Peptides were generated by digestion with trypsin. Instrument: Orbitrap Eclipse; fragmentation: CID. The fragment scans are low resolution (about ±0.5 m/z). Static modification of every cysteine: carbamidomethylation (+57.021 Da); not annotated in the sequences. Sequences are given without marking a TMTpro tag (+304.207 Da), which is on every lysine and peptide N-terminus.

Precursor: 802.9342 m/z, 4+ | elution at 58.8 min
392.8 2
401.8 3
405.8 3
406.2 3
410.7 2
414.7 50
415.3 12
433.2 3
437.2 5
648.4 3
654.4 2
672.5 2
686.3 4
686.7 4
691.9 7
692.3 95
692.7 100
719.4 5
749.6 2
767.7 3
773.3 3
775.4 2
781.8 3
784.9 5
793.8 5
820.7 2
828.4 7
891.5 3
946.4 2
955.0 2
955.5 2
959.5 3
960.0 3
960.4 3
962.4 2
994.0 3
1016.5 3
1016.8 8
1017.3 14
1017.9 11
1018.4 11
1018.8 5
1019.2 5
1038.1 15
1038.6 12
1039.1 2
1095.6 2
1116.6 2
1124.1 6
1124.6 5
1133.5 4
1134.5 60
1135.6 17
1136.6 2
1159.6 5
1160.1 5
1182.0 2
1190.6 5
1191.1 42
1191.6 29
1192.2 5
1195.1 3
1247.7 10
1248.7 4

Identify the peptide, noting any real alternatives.
QSQATAAGDPTSGKPFLDPTTRPTR
Confidence: 99%

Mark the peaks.
y7 (828.4), y7 2+ (414.7), y16 2+ (1038.1), y16 3+ (692.7), y17 2+ +D (1095.6), y18 2+ +G (1124.1), y19 2+ +A (1159.6), b1 +Q (433.2), b3 +SQ (648.4), b4 +A (719.4), b6 +TA (891.5), b7 +A (962.4), b9 +GD (1134.5), b14 2+ (955.0), b18 2+ (1191.1), b9-H2O (1116.6), b9 M+1 (1135.6)

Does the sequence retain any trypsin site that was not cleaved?
Missed sites: 0.